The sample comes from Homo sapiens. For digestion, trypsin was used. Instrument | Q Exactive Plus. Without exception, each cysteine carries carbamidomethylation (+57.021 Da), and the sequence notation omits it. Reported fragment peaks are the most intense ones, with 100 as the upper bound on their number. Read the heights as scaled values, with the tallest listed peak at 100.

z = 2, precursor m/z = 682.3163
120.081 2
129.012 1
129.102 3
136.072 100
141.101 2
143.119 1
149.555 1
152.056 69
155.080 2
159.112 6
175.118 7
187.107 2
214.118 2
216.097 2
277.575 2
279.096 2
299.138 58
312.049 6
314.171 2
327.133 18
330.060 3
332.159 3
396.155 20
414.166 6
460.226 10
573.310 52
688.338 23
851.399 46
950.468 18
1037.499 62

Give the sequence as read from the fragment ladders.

With m/z 682.3163 and charge 2+, the precursor has a neutral mass of 1362.618 Da.

Stepping through the y ions from the C-terminus, beginning from water plus a proton (19.018):
y1 175.118: +156.100 = R
y 460.226: +285.108 = an unread stretch
y 573.310: +113.084 = L/I
y 688.338: +115.028 = D
y 851.399: +163.061 = Y
y 950.468: +99.069 = V
y 1037.499: +87.031 = S
End of the y ladder to MH+: 326.13 = possibly Y + Y

The b series goes from the N-terminus, and its starting value is a proton (1.007):
b2 327.133: +326.126 = possibly Y + Y
b3 414.166: +87.033 = S

These steps get as far as <326.126>SVYDL<285.108>R, leaving the gaps open. L = Leu or Ile.

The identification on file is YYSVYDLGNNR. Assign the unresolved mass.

Gap 326.126 -> YY (326.127)
Gap 285.108 -> GNN (285.107)
Its calculated mass is 1362.620 Da, and the precursor gives 1362.618.

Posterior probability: 99%
Annotation:
m/z 1037.499: y9
m/z 299.138: a2
m/z 573.310: y5
m/z 851.399: y7
m/z 688.338: y6
m/z 396.155: b3-H2O
m/z 950.468: y8
m/z 327.133: b2
m/z 460.226: y4
m/z 175.118: y1
m/z 414.166: b3
m/z 159.112: int(SV-CO)
m/z 279.096: int(YD)
m/z 187.107: int(SV)